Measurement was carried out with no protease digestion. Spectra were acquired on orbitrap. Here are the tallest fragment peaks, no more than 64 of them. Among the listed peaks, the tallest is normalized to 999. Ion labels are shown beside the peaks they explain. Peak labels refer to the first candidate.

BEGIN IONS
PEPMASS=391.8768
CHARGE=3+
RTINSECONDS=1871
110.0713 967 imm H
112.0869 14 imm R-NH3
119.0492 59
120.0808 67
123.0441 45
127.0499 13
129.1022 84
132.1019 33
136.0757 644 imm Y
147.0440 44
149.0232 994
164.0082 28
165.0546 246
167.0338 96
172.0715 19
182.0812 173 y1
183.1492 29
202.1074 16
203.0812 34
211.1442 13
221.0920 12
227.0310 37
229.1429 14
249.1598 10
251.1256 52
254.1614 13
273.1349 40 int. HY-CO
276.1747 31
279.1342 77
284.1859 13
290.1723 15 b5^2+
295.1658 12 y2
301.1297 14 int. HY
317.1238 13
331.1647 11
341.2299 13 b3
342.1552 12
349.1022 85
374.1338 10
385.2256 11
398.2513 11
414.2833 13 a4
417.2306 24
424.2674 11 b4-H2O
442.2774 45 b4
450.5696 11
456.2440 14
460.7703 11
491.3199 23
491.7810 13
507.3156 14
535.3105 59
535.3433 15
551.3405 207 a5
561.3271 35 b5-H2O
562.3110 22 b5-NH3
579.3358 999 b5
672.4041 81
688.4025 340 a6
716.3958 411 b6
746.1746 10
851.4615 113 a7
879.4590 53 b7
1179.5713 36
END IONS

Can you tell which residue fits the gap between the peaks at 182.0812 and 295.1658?
For a gap of 113.0846, the match is leucine or isoleucine (L/I), with residue mass 113.0841.

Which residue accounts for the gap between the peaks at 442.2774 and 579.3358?
Here the gap is 137.0584, a match for histidine (H) with its residue mass of 137.0589.

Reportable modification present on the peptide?
The answer is no.

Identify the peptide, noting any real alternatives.
RLATHHYLY
Certainty: 99%
Not ruled out: none

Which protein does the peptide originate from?
Metal transporter CNNM3 (CNNM3, Q8NE01), residues 541 to 549.

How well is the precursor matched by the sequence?
The deviation from the calculated m/z of 391.8770 is -0.4 ppm.

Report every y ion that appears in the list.
y1 and y2.

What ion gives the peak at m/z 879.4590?
Ion: b7. m/z: 879.4590. Corresponds to the first 7 residues (RLATHHY), charge 1+.